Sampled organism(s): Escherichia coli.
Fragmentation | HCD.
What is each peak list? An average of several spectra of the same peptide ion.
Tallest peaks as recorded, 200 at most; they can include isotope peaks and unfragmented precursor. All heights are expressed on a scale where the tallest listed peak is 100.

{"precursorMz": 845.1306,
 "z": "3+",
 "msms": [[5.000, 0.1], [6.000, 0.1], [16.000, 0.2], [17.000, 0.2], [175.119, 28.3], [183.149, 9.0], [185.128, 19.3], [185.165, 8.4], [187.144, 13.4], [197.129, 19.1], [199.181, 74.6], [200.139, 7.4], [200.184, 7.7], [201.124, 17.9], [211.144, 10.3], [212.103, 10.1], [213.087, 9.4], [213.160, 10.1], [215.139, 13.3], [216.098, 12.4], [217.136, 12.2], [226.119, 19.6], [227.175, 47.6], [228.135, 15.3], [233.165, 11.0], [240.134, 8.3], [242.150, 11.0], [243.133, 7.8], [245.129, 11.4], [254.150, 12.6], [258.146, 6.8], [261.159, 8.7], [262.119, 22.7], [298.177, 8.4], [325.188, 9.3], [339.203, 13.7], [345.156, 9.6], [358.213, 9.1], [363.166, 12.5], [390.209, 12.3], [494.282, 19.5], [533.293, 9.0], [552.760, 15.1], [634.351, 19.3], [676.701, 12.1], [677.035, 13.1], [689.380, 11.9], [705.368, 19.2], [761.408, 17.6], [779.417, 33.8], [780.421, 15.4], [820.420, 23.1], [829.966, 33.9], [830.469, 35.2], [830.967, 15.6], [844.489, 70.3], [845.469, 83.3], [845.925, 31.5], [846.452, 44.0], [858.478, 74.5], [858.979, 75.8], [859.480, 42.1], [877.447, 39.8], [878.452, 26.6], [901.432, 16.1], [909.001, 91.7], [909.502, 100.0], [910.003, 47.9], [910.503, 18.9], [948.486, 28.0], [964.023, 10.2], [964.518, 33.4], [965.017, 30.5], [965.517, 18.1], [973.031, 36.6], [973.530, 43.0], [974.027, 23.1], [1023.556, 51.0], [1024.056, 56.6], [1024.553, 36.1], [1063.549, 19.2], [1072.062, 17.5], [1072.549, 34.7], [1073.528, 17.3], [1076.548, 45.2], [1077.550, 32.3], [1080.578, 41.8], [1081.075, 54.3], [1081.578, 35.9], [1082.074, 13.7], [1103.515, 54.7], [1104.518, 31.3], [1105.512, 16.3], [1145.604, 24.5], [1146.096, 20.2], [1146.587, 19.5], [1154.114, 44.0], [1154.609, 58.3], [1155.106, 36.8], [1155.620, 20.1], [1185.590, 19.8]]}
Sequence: LIFNTQTGPAIVASLIDLGDRYR
Confidence: confident
Modified residues: none; Formula: C114H185N31O34; Monoisotopic mass: 2532.3700 Da; Share of listed intensity explained: 67%; Cleavages seen: 11 of 22; Organism: Escherichia coli; Order not fixed by the main ion series: P9-I11, V12-D17, L18-D20, R21-Y22
Matched peaks: {"909.502": "y_17^2+i", "909.001": "y_17^2", "858.979": "y_16^2+i", "199.181": "a_2", "858.478": "y_16^2", "1154.609": "y_21^2+i", "1024.056": "y_19^2+i", "1081.075": "y_20^2+i", "1023.556": "y_19^2", "910.003": "y_17^2+2i", "227.175": "b_2", "1154.114": "y_21^2", "973.530": "y_18^2+i", "859.480": "y_16^2+2i", "1080.578": "y_20^2", "1155.106": "y_21^2+2i", "973.031": "y_18^2", "1024.553": "y_19^2+2i", "1081.578": "y_20^2+2i", "830.469": "y_15^2+i", "1072.549": "y_20-17^2+i", "829.966": "y_15^2", "779.417": "y_6", "964.518": "y_18-17^2", "965.017": "y_18-17^2+i", "175.119": "y_1", "1145.604": "y_21-17^2", "974.027": "y_18^2+2i", "262.119": "int(FN)", "1146.096": "y_21-17^2+i", "1155.620": "y_21^2+3i", "226.119": "int(GPA)", "494.282": "y_3", "1146.587": "y_21-17^2+2i", "185.128": "int(AI)", "910.503": "y_17^2+3i", "965.517": "y_18-17^2+2i", "201.124": "int(SL)", "761.408": "y_6-18", "1072.062": "y_20-17^2", "830.967": "y_15^2+2i", "780.421": "y_6+i", "1082.074": "y_20^2+3i", "339.203": "int(GPAI)", "363.166": "int(FNT)", "216.098": "int(NT)", "390.209": "y_6^2", "689.380": "y_12^2", "233.165": "int(IF-28)", "964.023": "y_18-18^2", "213.160": "int(IV)", "345.156": "int(FNT-18)", "261.159": "int(IF)", "185.165": "int(IV-28)", "240.134": "int(VAS-18)", "200.184": "a_2+i", "258.146": "int(VAS)"}